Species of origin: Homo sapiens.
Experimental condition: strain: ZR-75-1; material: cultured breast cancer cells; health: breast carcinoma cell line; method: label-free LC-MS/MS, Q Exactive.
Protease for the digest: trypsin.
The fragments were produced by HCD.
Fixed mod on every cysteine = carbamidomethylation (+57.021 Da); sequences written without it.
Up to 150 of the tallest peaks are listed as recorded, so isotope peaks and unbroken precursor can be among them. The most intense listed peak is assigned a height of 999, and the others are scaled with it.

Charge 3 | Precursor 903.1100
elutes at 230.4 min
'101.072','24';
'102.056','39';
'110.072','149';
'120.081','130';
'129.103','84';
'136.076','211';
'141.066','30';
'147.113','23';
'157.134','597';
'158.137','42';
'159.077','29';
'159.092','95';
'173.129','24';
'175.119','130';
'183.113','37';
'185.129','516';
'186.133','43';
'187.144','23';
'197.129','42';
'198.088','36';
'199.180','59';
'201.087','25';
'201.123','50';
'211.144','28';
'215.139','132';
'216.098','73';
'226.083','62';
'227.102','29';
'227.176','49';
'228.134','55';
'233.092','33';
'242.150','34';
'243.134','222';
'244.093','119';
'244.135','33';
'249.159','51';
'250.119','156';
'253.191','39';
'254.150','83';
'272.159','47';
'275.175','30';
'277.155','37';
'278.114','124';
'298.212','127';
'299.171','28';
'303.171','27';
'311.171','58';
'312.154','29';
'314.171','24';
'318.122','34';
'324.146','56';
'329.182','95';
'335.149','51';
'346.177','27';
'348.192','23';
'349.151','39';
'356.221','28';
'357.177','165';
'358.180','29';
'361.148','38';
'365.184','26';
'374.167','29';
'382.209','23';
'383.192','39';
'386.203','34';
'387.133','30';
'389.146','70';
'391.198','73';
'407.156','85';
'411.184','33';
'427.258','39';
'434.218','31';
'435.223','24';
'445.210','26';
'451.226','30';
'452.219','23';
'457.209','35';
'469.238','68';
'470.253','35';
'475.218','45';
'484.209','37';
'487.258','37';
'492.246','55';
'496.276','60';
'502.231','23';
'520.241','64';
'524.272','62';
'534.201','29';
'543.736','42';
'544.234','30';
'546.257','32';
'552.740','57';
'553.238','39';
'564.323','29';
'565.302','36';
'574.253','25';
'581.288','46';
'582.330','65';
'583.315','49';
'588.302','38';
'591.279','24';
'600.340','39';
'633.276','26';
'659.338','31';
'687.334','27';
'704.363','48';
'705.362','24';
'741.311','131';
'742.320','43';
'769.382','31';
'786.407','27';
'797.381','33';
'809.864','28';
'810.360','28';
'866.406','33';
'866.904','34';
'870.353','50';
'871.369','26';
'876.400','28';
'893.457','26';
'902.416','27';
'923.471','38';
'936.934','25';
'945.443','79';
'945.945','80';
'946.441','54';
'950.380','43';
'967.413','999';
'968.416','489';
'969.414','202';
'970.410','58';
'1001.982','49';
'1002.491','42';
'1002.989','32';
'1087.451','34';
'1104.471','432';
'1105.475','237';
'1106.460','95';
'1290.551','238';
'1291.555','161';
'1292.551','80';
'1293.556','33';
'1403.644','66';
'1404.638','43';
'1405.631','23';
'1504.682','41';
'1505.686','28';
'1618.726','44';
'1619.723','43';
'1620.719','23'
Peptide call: AILENYISALNTLWHPECFVCR as its M+1 isotope (prob. 90%)
Modified residues: only the fixed ones
Elemental formula: C122H184N32O34S2
Calculated monoisotopic mass: 2705.3094 Da
Protein: Paxillin (PXN, P49023)
Location: 482-503
Neutral mass: 2706.308 Da (M+1 peak)
Stretches of unproven order: A1-I2, N5-Y6, S8-A9
Fragment ions: 175.12 = y1, 335.15 = y2, 434.22 = y3, 581.29 = y4, 741.31 = y5, 870.35 = y6, 967.41 = y7, 484.21 = y7(2+), 1104.47 = y8, 552.74 = y8(2+), 1290.55 = y9, 1403.64 = y10, 1504.68 = y11, 1618.73 = y12, 809.86 = y12(2+), 866.41 = y13(2+), 945.44 = y15(2+), 1001.98 = y16(2+), 185.13 = b2, 298.21 = b3, 427.26 = b4, 704.36 = b6, 318.12 = y2-NH3, 950.38 = y7-NH3, 1087.45 = y8-NH3, 543.74 = y8-H2O(2+), 936.93 = y15-NH3(2+), 524.27 = b5-NH3, 687.33 = b6-NH3, 157.13 = a2, 141.07 = internal-SA-H2O, 159.08 = internal-SA, 173.13 = internal-IS-CO, 183.11 = internal-IS-H2O, 187.14 = internal-TL-CO, 197.13 = internal-TL-H2O, 198.09 = internal-NT-H2O, 199.18 = internal-IL-CO, 201.12 = internal-IS, 215.14 = internal-TL, 216.10 = internal-NT, 226.08 = internal-EN-H2O, 227.10 = internal-PE, 227.18 = internal-IL, 228.13 = internal-LN, 243.13 = internal-LE, 244.09 = internal-EN, 249.16 = internal-YI-CO, 250.12 = internal-NY-CO, 254.15 = internal-ISA-H2O, 272.16 = internal-ISA, 277.16 = internal-YI, 278.11 = internal-NY, 299.17 = internal-ALN, 311.17 = internal-LNT-H2O, 324.15 = internal-WH, 329.18 = internal-LNT, 357.18 = internal-LEN, 386.20 = internal-SALN, 387.13 = internal-PEC, 389.15 = internal-ENY-H2O, 391.20 = internal-NYI, 407.16 = internal-ENY, 435.22 = internal-YISA, 520.24 = internal-LENY, 534.20 = internal-PECF, 102.06 = Imm-E, 110.07 = Imm-H, 120.08 = Imm-F, 136.08 = Imm-Y, 159.09 = Imm-W, 158.14 = a2 M+1, 186.13 = b2 M+1, 244.14 = internal-LE M+1, 358.18 = internal-LEN M+1, 544.23 = y8-H2O(2+) M+1, 553.24 = y8(2+) M+1, 705.36 = b6 M+1, 742.32 = y5 M+1, 810.36 = y12(2+) M+1, 866.90 = y13(2+) M+1, 945.95 = y15(2+) M+1, 946.44 = y15(2+) M+2, 968.42 = y7 M+1, 969.41 = y7 M+2, 970.41 = y7 M+3, 1002.49 = y16(2+) M+1, 1002.99 = y16(2+) M+2, 1105.48 = y8 M+1, 1291.56 = y9 M+1, 1292.55 = y9 M+2, 1293.56 = y9 M+3, 1404.64 = y10 M+1, 1405.63 = y10 M+2, 1505.69 = y11 M+1, 1619.72 = y12 M+1, 1620.72 = y12 M+2